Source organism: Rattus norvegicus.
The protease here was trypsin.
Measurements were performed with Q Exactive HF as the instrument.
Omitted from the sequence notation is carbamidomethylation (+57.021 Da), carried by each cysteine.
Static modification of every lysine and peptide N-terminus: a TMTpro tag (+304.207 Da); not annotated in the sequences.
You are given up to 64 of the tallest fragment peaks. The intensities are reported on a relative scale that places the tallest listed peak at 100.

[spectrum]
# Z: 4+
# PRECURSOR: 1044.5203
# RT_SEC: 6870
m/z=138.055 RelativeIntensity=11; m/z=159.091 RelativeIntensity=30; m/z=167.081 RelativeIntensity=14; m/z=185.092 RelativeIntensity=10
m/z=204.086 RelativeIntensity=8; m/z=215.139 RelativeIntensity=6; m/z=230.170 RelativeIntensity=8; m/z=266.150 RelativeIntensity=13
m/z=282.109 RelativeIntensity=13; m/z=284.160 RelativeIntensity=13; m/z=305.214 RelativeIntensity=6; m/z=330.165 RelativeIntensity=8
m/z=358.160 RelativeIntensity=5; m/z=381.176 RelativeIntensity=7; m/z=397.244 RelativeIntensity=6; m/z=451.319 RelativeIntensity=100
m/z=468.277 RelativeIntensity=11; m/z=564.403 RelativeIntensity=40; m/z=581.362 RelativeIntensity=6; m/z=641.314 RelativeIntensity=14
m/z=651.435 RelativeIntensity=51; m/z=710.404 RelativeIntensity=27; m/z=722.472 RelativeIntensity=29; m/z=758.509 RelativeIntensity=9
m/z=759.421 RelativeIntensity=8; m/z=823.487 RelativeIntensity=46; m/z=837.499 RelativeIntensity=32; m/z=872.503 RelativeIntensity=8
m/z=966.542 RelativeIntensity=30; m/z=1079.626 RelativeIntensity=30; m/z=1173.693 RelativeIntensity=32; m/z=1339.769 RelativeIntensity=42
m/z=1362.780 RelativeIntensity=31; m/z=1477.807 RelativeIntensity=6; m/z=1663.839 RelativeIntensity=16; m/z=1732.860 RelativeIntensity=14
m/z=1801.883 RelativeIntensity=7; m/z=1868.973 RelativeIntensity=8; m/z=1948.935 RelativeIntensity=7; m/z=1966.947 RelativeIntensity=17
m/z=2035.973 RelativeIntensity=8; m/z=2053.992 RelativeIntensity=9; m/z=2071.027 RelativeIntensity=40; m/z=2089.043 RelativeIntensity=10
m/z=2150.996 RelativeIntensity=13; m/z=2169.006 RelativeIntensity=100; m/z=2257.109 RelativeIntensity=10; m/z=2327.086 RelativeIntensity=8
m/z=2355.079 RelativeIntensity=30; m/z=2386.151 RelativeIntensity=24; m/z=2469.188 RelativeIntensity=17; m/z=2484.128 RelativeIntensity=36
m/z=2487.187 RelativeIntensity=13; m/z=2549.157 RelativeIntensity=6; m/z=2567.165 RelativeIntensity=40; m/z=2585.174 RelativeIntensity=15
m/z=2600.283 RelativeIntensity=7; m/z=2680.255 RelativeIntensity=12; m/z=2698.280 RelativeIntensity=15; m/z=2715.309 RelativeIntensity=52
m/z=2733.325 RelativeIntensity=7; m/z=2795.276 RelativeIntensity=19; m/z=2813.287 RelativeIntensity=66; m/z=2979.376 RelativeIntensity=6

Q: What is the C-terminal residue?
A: It is lysine (K).

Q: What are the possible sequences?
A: YLELPPRPS[Phospho]PESSESDWETLDPSVLEDASLK
Posterior probability: 0.95

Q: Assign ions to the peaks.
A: 159.091 -> immonium W | 167.081 -> internal PS-H2O | 185.092 -> internal PS | 215.139 -> internal TL | 266.150 -> internal PSV-H2O | 284.160 -> internal PSV | 305.214 -> whole tag | 330.165 -> internal TLD | 358.160 -> internal LED | 397.244 -> internal PSVL | 451.319 -> y1 | 468.277 -> b1 | 564.403 -> y2 | 581.362 -> b2 | 641.314 -> internal PSVLED | 651.435 -> y3 | 710.404 -> b3 | 722.472 -> y4 | 823.487 -> b4 | 837.499 -> y5 | 966.542 -> y6 | 1079.626 -> y7 | 1173.693 -> b7 | 1339.769 -> b9-H3PO4 | 1362.780 -> y10 | 1477.807 -> y11 | 1663.839 -> b11 | 1732.860 -> b12-H2O | 1868.973 -> b14-H3PO4 | 1948.935 -> b14-H2O | 1966.947 -> b14 | 2035.973 -> b15-H2O | 2053.992 -> b15 | 2071.027 -> b16-H3PO4 | 2150.996 -> b16-H2O | 2169.006 -> b16 | 2257.109 -> b17-H3PO4 | 2327.086 -> a17 | 2355.079 -> b17 | 2386.151 -> b18-H3PO4 | 2484.128 -> b18 | 2487.187 -> b19-H3PO4 | 2567.165 -> b19-H2O | 2585.174 -> b19 | 2600.283 -> b20-H3PO4 | 2680.255 -> b20-H2O | 2698.280 -> b20 | 2715.309 -> b21-H3PO4 | 2795.276 -> b21-H2O | 2813.287 -> b21 | 2979.376 -> b23-H2O

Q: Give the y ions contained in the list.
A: y1, y2, y3, y4, y5, y6, y7, y10 and y11.